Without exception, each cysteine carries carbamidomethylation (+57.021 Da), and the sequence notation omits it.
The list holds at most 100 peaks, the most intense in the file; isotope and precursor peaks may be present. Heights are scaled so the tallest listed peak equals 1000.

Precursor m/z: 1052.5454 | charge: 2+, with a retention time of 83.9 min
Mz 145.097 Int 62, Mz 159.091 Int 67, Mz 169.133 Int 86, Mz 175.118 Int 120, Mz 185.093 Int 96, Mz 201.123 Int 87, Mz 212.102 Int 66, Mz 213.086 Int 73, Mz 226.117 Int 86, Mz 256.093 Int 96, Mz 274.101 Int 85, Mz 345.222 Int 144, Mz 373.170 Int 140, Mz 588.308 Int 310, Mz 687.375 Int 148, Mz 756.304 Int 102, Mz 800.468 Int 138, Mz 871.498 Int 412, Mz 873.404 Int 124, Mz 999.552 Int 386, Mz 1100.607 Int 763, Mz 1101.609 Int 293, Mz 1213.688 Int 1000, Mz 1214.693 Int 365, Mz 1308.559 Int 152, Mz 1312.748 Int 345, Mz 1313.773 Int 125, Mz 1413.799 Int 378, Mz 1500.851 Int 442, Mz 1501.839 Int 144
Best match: AGDGTTTSTVLTQALVNEGLR
Probability correct: 0.99
Precursor error: -2.2 ppm; Share of listed intensity explained: 82%; Backbone bonds with an ion: 12 of 20; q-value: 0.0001; From protein: Uncharacterized protein (PANT1444_LOCUS16853, A0A7S0F3G3); Residues whose order the peaks leave open: A1-T7, N17-E18, G19-L20
Ion assignments: 175.118 y1, 201.123 TV internal, 256.093 DGT-H2O internal, 274.101 DGT internal, 345.222 y3, 588.308 y5, 687.375 y6, 800.468 y7, 871.498 y8, 873.404 b10-H2O, 999.552 y9, 1100.607 y10, 1101.609 y10+i, 1213.688 y11, 1214.693 y11+i, 1312.748 y12, 1413.799 y13, 1500.851 y14

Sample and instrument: The sample was prepared from Phaeocystis antarctica. Digestion was done with trypsin. Run on Q Exactive.